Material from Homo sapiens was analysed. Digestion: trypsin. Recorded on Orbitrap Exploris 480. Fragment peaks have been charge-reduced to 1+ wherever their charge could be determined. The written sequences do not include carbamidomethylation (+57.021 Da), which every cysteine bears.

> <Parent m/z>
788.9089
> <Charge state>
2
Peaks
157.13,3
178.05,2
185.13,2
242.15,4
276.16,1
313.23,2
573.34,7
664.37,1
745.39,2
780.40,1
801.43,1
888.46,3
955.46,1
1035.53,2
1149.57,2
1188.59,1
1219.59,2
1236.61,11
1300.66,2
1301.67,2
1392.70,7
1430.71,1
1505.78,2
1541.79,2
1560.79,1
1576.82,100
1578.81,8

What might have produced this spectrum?
ALGVSNFSHFQIEK
Estimated confidence: very strong
Lower-ranked matches: none

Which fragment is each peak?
{"a2": 157.13, "b2": 185.13, "b3": 242.15, "y2": 276.16, "y5": 664.37, "p-NH3^2": 780.40, "y6": 801.43, "y7": 888.46, "y8": 1035.53, "y9": 1149.57, "b11": 1188.59, "y10-NH3": 1219.59, "y10": 1236.61, "b12": 1301.67, "y12": 1392.70, "b13": 1430.71, "y13": 1505.78, "p": 1576.82}